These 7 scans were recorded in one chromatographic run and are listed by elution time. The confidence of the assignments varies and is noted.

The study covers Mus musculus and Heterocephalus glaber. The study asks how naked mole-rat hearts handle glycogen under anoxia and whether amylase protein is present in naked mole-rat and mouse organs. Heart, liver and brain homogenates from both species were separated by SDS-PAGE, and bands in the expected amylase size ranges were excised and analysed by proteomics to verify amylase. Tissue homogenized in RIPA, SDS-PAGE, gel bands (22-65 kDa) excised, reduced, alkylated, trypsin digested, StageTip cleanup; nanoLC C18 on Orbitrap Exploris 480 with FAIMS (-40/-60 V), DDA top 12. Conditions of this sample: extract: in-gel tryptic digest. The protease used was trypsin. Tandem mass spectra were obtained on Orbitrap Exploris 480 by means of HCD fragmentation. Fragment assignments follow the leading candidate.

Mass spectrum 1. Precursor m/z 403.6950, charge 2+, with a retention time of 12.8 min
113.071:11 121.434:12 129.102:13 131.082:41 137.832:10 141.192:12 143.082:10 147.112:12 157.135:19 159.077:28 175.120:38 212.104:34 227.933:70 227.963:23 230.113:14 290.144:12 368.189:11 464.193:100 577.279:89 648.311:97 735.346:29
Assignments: a(2) at 131.08, b(2) at 159.08, y(1) at 175.12, b(3)-H2O at 212.10, b(3) at 230.11, y(2) at 290.14, y(3) at 464.19, y(4) at 577.28, y(5) at 648.31, y(6) at 735.35
Possible peptides:
1) ASALC[Propionamide]DR: 90%

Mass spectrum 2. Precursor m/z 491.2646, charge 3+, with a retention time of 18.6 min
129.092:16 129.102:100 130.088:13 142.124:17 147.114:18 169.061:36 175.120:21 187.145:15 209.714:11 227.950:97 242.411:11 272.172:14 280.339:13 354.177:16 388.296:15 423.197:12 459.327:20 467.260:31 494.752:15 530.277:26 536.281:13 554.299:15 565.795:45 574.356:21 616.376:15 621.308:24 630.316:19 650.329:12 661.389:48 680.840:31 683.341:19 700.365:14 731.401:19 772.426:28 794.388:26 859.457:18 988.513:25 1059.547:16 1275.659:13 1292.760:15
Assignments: y(1)-H2O at 129.10, y(1)-NH3 at 130.09, y(1) at 147.11, b(2) at 169.06, b(4) at 354.18, y(3) at 388.30, y(4) at 459.33, b(5) at 467.26, y(9)-NH3^2+ at 494.75, b(6)-H2O at 536.28, b(6) at 554.30, y(5) at 574.36, y(6) at 661.39, b(7) at 683.34, y(7)-NH3 at 772.43, y(9)-NH3 at 988.51
Possible peptides:
1) AD[Dehydrated]GKISEQSDAKLK: 85%

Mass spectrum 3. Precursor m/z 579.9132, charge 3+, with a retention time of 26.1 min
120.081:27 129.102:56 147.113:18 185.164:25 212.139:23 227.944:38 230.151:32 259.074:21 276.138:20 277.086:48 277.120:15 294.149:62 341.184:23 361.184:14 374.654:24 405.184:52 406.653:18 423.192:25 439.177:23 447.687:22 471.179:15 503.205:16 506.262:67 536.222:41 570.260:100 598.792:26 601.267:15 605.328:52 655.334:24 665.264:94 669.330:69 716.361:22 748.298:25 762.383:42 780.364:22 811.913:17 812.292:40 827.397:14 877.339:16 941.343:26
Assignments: imm(F) at 120.08, y(1)-H2O at 129.10, y(1) at 147.11, y(2)-CH4SO at 230.15, y(2)-H2O at 276.14, y(2)-NH3 at 277.12, y(2) at 294.15, y(3)-H2O at 405.18, b(6)^2+ at 406.65, y(3) at 423.19, b(7)^2+ at 471.18, y(4)-CH4SO at 506.26, y(4) at 570.26, y(5)-CH4SO at 605.33, y(5) at 669.33, y(6)-NH3 at 780.36, b(6) at 812.29, b(7) at 941.34
Possible peptides:
1) KMEM[Dioxidation]EMEQVFEM[Oxidation]K: 40%
2) KMEMEM[Dioxidation]EQVFEM[Oxidation]K: 35%
3) KM[Dioxidation]EMEMEQVFEM[Oxidation]K: 15%

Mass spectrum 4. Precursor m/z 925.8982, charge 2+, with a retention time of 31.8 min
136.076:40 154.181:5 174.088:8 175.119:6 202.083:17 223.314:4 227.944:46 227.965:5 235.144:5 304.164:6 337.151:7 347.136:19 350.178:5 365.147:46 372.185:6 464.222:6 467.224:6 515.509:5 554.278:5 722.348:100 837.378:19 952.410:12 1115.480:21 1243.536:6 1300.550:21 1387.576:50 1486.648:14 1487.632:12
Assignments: imm(Y) at 136.08, a(2) at 174.09, y(1) at 175.12, b(2) at 202.08, y(2) at 304.16, a(3) at 337.15, b(3)-H2O at 347.14, b(3) at 365.15, b(4) at 464.22, y(3) at 467.22, y(6) at 722.35, y(7) at 837.38, y(8) at 952.41, y(9) at 1115.48, y(10) at 1243.54, y(11) at 1300.55, y(12) at 1387.58, y(13) at 1486.65
Possible peptides:
1) NSYVSGQYDDPASYQ[Deamidated]R: 98%

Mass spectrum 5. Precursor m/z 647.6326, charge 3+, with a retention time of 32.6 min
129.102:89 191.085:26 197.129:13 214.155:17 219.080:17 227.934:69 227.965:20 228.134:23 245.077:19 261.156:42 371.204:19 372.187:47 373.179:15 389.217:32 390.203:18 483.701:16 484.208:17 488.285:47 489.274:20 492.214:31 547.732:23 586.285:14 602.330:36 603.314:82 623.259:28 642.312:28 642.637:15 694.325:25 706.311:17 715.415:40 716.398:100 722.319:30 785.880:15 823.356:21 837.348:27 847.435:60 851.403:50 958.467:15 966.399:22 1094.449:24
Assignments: y(1)-H2O at 129.10, a(2) at 191.09, b(2) at 219.08, int VQ at 228.13, int DE at 245.08, y(2) at 261.16, y(3)-H2O at 371.20, y(3)-NH3 at 372.19, y(3) at 389.22, b(8)^2+ at 483.70, y(4) at 488.29, int SM[Oxidation]KE at 492.21, b(9)^2+ at 547.73, y(5)-NH3 at 586.29, y(5) at 603.31, b(5) at 623.26, a(6) at 694.33, y(6) at 716.40, b(6) at 722.32, b(7) at 837.35, y(7) at 847.44, y(8)-NH3 at 958.47, b(8) at 966.40, b(9) at 1094.45
Possible peptides:
1) MSM[Oxidation]KEVDEQMLN[Deamidated]VQNK: 70%
2) M[Oxidation]SMKEVDEQMLN[Deamidated]VQNK: 15%
3) MSM[Oxidation]KEVDEQMLNVQ[Deamidated]NK: 10%

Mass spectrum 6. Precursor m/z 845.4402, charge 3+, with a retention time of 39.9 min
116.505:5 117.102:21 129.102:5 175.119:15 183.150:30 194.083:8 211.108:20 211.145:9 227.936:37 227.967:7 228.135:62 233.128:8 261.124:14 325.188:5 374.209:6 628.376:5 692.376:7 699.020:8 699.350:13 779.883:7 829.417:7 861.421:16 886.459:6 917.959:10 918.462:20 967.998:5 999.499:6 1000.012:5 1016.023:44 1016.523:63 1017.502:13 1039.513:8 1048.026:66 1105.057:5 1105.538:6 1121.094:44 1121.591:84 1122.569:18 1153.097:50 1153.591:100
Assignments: y(1) at 175.12, b(2)-NH3 at 211.11, b(2) at 228.14, b(3) at 325.19, int IPY at 374.21, y(5)-CH4SO at 628.38, y(5) at 692.38, y(12)-NH3^2+ at 699.35, y(14)^2+ at 779.88, y(15)-CH4SO^2+ at 829.42, y(15)^2+ at 861.42, y(16)^2+ at 917.96, y(16)^2+ isotope at 918.46, y(17)^2+ at 999.50, y(18)-CH4SO^2+ at 1016.02, y(18)-CH4SO^2+ isotope at 1016.52, y(18)-NH3^2+ at 1039.51, y(18)^2+ at 1048.03, y(20)-CH4SO^2+ at 1121.09, y(20)-CH4SO^2+ isotope at 1121.59, y(20)^2+ at 1153.10, y(20)^2+ isotope at 1153.59
Possible peptides:
1) VQPIPYIYGSRGPPEADELM[Oxidation]KR at M+2: 90%

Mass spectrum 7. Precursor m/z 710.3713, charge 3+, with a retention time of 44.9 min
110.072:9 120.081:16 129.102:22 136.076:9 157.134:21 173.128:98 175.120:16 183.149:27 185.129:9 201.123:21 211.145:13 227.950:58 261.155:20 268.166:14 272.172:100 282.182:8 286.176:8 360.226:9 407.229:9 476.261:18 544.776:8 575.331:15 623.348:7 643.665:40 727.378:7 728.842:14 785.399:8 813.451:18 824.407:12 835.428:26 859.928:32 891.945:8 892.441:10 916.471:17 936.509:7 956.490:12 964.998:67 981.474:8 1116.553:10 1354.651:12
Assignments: nothing assigned
Possible peptides: not identified